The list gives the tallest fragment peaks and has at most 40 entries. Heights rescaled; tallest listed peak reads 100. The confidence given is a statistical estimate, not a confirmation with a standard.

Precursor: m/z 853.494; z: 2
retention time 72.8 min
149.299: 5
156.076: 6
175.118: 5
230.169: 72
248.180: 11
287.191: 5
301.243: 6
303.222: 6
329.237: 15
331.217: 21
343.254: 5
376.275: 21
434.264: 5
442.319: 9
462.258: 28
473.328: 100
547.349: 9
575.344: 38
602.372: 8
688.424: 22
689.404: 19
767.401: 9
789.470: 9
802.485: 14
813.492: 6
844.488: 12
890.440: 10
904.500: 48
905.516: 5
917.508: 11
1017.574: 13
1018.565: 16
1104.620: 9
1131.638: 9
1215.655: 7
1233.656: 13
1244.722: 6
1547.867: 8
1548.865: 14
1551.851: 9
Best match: [+229.1629]-TMLLTDISEPK[+229.1629] - 99%
PTMs: a TMT 6/10/11-plex tag on the N-terminus and a TMT 6/10/11-plex tag on K11
Molecular formula: C70[13C]8H134N14[15N]2O23S
Calculated mass: 1704.9738 Da
Bonds covered: 10 of 10
Protein match: Protein ELYS (Ahctf1, Q8CJF7)
Protein positions: 2080-2090
Organism: Mus musculus
Measured neutral mass: 1704.973 Da
Stretches of unproven order: none
Peak labels:
m/z 230.17: tag ion
m/z 303.22: a1
m/z 331.22: b1
m/z 376.28: y1
m/z 434.26: a2
m/z 462.26: b2
m/z 473.33: y2
m/z 547.35: a3
m/z 575.34: b3
m/z 602.37: y3
m/z 688.42: b4
m/z 689.40: y4
m/z 789.47: b5
m/z 802.49: y5
m/z 844.49: prec-18(2+)
m/z 904.50: b6
m/z 917.51: y6
m/z 1017.57: b7
m/z 1018.57: y7
m/z 1104.62: b8
m/z 1131.64: y8
m/z 1215.66: b9-18
m/z 1233.66: b9
m/z 1244.72: y9

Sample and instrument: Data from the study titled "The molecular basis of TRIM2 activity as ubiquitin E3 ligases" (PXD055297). Species in the dataset: Homo sapiens and Mus musculus. Experimental condition: method: TMT isobaric labelling, high pH reversed-phase fractionation, nanoLC-MS/MS DDA; fraction: fraction 3. Protein digestion was performed with trypsin. Fragmentation method: HCD.